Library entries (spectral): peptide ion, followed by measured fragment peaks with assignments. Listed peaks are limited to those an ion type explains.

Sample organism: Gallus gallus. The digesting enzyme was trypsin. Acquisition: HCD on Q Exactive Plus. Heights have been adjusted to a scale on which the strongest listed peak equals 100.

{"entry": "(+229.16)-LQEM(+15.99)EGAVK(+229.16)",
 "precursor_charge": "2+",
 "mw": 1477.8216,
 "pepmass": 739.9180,
 "peak_mz": [230.170, 315.259, 343.254, 376.275, 471.312, 475.343, 572.359, 600.350, 603.402, 707.917, 730.910, 812.429, 815.479, 944.520, 1004.492, 1039.555, 1072.577],
 "intensity": [12, 3, 6, 8, 3, 2, 2, 4, 4, 100, 1, 2, 3, 2, 1, 2, 4],
 "ion": ["tag ion", "a1", "b1", "y1", "b2", "y2", "a3", "b3", "y4", "precursor-CH4SO^2", "precursor-H2O^2", "b5-CH4SO", "y6-CH4SO", "y7-CH4SO", "b7", "b8-CH4SO", "y8-CH4SO"]}
Probability: 99%

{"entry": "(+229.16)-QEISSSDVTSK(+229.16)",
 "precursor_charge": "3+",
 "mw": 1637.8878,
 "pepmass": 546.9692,
 "peak_mz": [102.055, 147.076, 157.061, 173.128, 175.070, 201.123, 203.066, 230.169, 272.087, 290.098, 358.227, 376.275, 377.127, 459.274, 463.306, 487.270, 564.354, 572.358, 600.355, 663.420, 669.380, 687.385, 756.412, 774.418, 976.475, 1075.536],
 "intensity": [8, 5, 7, 12, 15, 12, 6, 61, 7, 5, 16, 76, 5, 6, 80, 60, 100, 7, 43, 13, 10, 28, 7, 10, 83, 5],
 "ion": ["immonium E", "internal SS-CO", "internal SS-H2O", "internal IS-CO", "internal SS", "internal IS", "internal SD", "tag ion", "internal SSD-H2O", "internal SSD", "b1", "y1", "internal SSSD", "a2", "y2", "b2", "y3", "a3", "b3", "y4", "b4-H2O", "b4", "b5-H2O", "b5", "b7", "b8"]}
Probability: 99%

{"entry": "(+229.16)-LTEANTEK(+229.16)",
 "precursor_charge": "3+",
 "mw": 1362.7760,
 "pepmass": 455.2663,
 "peak_mz": [102.055, 230.170, 244.157, 315.258, 343.253, 352.195, 376.275, 426.290, 444.301, 487.307, 505.317, 545.348, 555.333, 573.343, 606.366, 616.387, 626.368, 644.380, 702.396, 703.380, 758.422],
 "intensity": [22, 51, 7, 8, 18, 4, 100, 13, 22, 20, 50, 12, 6, 60, 13, 7, 5, 28, 4, 4, 19],
 "ion": ["immonium E", "tag ion", "y2-H2O^2", "a1", "b1", "y4-NH3^2", "y1", "b2-H2O", "b2", "y2-H2O", "y2", "a3", "b3-H2O", "b3", "y3", "a4", "b4-H2O", "b4", "y4-H2O", "y4-NH3", "b5"]}
Probability: 99%

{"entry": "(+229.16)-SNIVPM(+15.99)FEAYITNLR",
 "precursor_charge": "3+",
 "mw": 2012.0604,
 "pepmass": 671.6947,
 "peak_mz": [120.081, 136.075, 175.119, 216.098, 230.170, 245.095, 249.121, 271.176, 277.118, 288.203, 317.201, 348.153, 392.162, 402.244, 431.244, 503.294, 516.334, 521.207, 544.328, 615.402, 616.378, 643.396, 779.438, 823.481, 850.476, 887.479, 961.506, 979.516, 1126.585, 1306.677],
 "intensity": [22, 9, 22, 6, 11, 50, 4, 3, 7, 3, 5, 5, 10, 6, 49, 18, 39, 8, 100, 15, 17, 82, 25, 4, 36, 6, 3, 17, 30, 16],
 "ion": ["immonium F", "immonium Y", "y1", "internal TN", "tag ion", "internal PM(+15.99)", "internal FE-CO", "y2-NH3", "internal FE", "y2", "b1", "internal FEA", "internal PM(+15.99)F", "y3", "b2", "y4", "a3", "internal PM(+15.99)FE", "b3", "a4", "y5", "b4", "y6", "b6-CH4SO", "y7", "b6", "y8-H2O", "y8", "y9", "y11-CH4SO"]}
Probability: 99%

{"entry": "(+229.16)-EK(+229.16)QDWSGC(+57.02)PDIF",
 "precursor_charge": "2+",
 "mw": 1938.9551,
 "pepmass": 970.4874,
 "peak_mz": [133.043, 230.170, 279.170, 305.091, 326.171, 359.209, 373.115, 491.247, 616.835, 645.345, 716.470, 716.853, 725.362, 822.397, 831.401, 887.940, 959.556, 1145.633, 1232.658, 1289.703, 1421.719, 1449.712, 1661.794],
 "intensity": [2, 10, 5, 2, 12, 6, 5, 7, 12, 9, 2, 2, 31, 4, 100, 6, 17, 3, 4, 5, 9, 5, 2],
 "ion": ["immonium C(cam)", "tag ion", "y2", "internal SGC(+57.02)", "internal PDI", "b1", "internal C(+57.02)PD", "y4", "b6^2", "b7^2", "b2", "b8-NH3^2", "b8^2", "b10-H2O^2", "b10^2", "b11^2", "b4", "b5", "b6", "b7", "a8", "b8", "b10"]}
Probability: 99%

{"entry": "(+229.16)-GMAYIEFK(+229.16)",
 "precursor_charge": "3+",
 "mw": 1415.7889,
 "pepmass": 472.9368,
 "peak_mz": [102.055, 120.081, 136.075, 215.139, 230.169, 243.133, 262.174, 287.191, 376.275, 390.236, 418.231, 461.273, 489.268, 523.342, 624.335, 634.374, 652.333, 737.423, 765.407, 894.451],
 "intensity": [15, 40, 55, 4, 34, 3, 5, 6, 81, 9, 31, 19, 100, 62, 37, 14, 78, 6, 14, 5],
 "ion": ["immonium E", "immonium F", "immonium Y", "internal IE-CO", "tag ion", "internal IE", "y2^2", "b1", "y1", "a2", "b2", "a3", "b3", "y2", "a4", "y3-H2O", "b4", "a5", "b5", "b6"]}
Probability: 99%